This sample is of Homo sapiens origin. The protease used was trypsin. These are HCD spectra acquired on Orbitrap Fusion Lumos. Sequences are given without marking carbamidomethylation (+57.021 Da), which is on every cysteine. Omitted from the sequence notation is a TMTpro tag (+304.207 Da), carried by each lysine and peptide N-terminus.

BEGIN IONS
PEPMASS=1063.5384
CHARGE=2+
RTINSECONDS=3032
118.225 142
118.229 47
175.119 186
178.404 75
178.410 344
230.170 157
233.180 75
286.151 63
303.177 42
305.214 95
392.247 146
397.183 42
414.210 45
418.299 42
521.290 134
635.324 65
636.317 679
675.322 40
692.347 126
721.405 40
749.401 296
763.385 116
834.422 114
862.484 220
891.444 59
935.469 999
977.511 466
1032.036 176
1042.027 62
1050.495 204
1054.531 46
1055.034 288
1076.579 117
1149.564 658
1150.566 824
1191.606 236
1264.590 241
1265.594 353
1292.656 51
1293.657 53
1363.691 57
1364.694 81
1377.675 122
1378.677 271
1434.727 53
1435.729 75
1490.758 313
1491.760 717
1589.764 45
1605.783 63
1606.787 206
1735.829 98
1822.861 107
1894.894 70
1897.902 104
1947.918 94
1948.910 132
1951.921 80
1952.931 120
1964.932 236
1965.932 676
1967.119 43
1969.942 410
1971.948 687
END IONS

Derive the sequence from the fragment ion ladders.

The precursor at m/z 1063.5384, charge 2+, has a neutral mass of 2125.062 Da.

Series: y; read from: C-terminus; start: water plus a proton (19.018):
y1 175.119: +156.101 = R
y2 303.177: +128.058 = Q
y 635.324: +332.147 = a gap, left open
y 692.347: +57.023 = G
y 763.385: +71.038 = A
y 834.422: +71.037 = A
y 935.469: +101.047 = T
y 1050.495: +115.026 = D
y 1149.564: +99.069 = V
y 1264.590: +115.026 = D
y 1377.675: +113.085 = L/I
y 1490.758: +113.083 = L/I
y 1605.783: +115.025 = D
Remaining mass between the last y ion and MH+: 520.29 = a gap that fits D + T, or E + S, after taking off the terminal +304.21 (order open)

b ladder, starting at 1.007 for a proton, read from the N-terminus:
b1 392.247: +391.240 = S with the terminal +304.21
b2 521.290: +129.043 = E
b3 636.317: +115.027 = D
b4 749.401: +113.084 = L/I
b5 862.484: +113.083 = L/I
b6 977.511: +115.027 = D
b7 1076.579: +99.068 = V
b8 1191.606: +115.027 = D
b9 1292.656: +101.050 = T
b10 1363.691: +71.035 = A
b11 1434.727: +71.036 = A
b12 1491.760: +57.033 = G

Sequence with mass gaps: SEDLLDVDTAAG[gap 332.147]QR. L stands for leucine or isoleucine, which have the same mass.

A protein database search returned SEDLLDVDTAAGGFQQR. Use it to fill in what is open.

Gap 332.147 -> GFQ (332.148)
The whole peptide comes to 2125.061 Da, against 2125.062 measured.

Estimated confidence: high
Peaks accounted for: y9+ 935.469, y11+ 13C 1150.566, b12+ 1491.760, b3+ 636.317, y11+ 1149.564, b6+ 977.511, y12+ 13C 1265.594, y14+ 1490.758, b4+ 749.401, parent-NH3++ 1055.034, y12+ 1264.590, b8+ 1191.606, b5+ 862.484, y10+ 1050.495, y1+ 175.119, b1+ 392.247, b2+ 521.290, y6+ 692.347, y13+ 1377.675, b7+ 1076.579, y7+ 763.385, y8+ 834.422, intact tag 305.214, b10+ 13C 1364.694, b11+ 13C 1435.729, y5+ 635.324, y15+ 1605.783, y2-NH3+ 286.151, b10+ 1363.691, b9+ 13C 1293.657, b11+ 1434.727, b9+ 1292.656, parent-H2O++ 1054.531, y3-NH3+ 414.210, y2+ 303.177, a4+ 721.405, y6-NH3+ 675.322